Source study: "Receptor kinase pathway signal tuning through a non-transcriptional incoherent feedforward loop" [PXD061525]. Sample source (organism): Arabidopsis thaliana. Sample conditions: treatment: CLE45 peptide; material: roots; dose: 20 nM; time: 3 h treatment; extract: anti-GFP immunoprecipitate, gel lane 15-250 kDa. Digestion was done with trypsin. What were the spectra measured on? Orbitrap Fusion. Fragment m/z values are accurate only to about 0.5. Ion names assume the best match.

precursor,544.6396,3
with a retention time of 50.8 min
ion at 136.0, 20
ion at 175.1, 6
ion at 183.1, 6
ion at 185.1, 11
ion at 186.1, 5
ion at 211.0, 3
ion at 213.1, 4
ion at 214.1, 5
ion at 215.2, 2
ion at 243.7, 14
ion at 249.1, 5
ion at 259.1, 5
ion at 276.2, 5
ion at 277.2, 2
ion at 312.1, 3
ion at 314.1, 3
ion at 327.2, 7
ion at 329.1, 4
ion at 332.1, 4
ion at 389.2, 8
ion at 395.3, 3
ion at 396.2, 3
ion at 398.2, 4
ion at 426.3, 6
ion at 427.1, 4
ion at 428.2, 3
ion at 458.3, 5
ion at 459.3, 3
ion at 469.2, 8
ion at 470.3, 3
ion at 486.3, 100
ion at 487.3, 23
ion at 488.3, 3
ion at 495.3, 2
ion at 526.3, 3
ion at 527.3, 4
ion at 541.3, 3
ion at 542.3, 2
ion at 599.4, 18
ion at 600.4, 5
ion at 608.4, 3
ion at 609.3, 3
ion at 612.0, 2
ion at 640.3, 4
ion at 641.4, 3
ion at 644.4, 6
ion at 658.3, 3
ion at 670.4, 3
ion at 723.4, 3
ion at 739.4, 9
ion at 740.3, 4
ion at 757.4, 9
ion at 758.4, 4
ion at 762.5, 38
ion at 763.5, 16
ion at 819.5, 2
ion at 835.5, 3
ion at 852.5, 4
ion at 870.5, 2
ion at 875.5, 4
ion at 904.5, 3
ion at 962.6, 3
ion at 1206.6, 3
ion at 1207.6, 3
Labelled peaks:
  175.1 y1
  276.2 y2
  389.2 y3
  486.3 y4
  243.7 y4++
  599.4 y5
  762.5 y6
  875.5 y7
  962.6 y8
  1206.6 y10
  213.1 b2
  327.2 b3
  426.3 b4
  541.3 b5
  757.4 b7
  870.5 b8
  259.1 y2-NH3
  469.2 y4-NH3
  739.4 b7-H2O
  852.5 b8-H2O
  185.1 a2
  136.0 imm(Y)
  470.3 y4-NH3 M+1
  487.3 y4 M+1
  600.4 y5 M+1
  758.4 b7 M+1
  763.5 y6 M+1
Peptide matches:
* LVNVDESIYIPITR (0.99)
Formula: C74H122N18O23; Backbone bonds with an ion: 12 of 13; Stretches of unproven order: L1-V2